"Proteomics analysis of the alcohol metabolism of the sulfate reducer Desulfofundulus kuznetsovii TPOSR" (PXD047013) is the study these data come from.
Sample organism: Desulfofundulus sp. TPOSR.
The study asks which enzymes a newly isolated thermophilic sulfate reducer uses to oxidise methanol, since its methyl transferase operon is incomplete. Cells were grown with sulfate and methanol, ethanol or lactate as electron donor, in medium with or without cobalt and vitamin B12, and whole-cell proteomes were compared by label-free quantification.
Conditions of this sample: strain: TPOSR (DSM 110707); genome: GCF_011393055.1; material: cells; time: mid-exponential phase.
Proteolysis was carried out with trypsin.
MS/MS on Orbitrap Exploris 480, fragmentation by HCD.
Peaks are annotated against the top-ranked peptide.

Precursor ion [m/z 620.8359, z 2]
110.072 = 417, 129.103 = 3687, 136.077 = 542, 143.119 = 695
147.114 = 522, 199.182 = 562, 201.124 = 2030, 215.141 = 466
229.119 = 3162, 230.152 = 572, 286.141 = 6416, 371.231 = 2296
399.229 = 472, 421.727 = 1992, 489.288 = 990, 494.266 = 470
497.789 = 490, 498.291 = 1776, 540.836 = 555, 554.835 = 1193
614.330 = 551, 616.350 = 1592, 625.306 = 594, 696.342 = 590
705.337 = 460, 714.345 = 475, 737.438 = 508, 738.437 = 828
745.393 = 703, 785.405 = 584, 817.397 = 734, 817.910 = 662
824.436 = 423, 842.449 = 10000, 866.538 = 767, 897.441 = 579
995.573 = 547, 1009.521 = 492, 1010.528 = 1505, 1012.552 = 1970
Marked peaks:
* 842.449 = y8+
* 286.141 = b3+
* 129.103 = y1-H2O+
* 229.119 = b2+
* 371.231 = a4+
* 201.124 = a2+
* 421.727 = y8++
* 1012.552 = y10+
* 616.350 = y6+
* 745.393 = y7+
* 625.306 = PEGPIM internal
* 147.114 = y1+
* 399.229 = b4+
* 494.266 = PEGPI internal
* 824.436 = y8-H2O+
Best candidate: VEGLPEGPIMAK (confidence 0.99)
Mods: none
Elemental formula: C55H93N13O17S
Theoretical neutral mass: 1239.6533 Da
Error: +3.2 ppm
Share of listed intensity explained: 67%
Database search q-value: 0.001
Source protein: NADH-quinone oxidoreductase subunit D (nuoD, A0A1M6KVT4)
Neutral mass: 1239.657 Da
Specificity: one end was not made by the enzyme